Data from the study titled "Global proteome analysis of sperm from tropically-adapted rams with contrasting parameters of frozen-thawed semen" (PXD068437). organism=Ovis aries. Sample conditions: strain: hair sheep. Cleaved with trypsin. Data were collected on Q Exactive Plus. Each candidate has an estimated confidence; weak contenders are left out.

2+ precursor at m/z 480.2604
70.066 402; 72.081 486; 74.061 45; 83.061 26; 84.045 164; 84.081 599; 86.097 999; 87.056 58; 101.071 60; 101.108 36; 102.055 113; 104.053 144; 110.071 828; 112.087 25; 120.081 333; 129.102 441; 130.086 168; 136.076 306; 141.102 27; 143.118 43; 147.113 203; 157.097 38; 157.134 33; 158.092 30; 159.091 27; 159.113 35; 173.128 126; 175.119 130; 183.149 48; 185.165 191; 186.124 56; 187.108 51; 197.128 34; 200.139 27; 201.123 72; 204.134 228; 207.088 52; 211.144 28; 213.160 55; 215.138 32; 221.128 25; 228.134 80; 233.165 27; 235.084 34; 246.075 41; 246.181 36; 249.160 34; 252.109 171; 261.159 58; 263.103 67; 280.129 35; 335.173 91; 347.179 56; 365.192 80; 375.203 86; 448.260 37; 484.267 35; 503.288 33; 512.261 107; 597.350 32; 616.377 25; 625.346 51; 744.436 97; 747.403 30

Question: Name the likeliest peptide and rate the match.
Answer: HNLFLMGK
Match confidence: 99%
Other candidates: none

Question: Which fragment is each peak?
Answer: [(147.113, "y1+"), (204.134, "y2+"), (335.173, "y3+"), (448.260, "y4+"), (252.109, "b2+"), (365.192, "b3+"), (512.261, "b4+"), (625.346, "b5+"), (129.102, "y1-H2O+"), (130.086, "y1-NH3+"), (186.124, "y2-H2O+"), (187.108, "y2-NH3+"), (235.084, "b2-NH3+"), (347.179, "b3-H2O+"), (484.267, "a4+"), (597.350, "a5+"), (200.139, "internal-NL-CO"), (228.134, "internal-NL"), (233.165, "internal-LF-CO"), (261.159, "internal-LF"), (375.203, "internal-NLF"), (84.081, "imm. K-NH3"), (86.097, "imm. L/I"), (87.056, "imm. N"), (101.108, "imm. K"), (104.053, "imm. M"), (110.071, "imm. H"), (120.081, "imm. F")]

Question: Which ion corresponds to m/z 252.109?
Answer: It is b2+ at m/z 252.109: the first 2 residues (HN), charge 1+.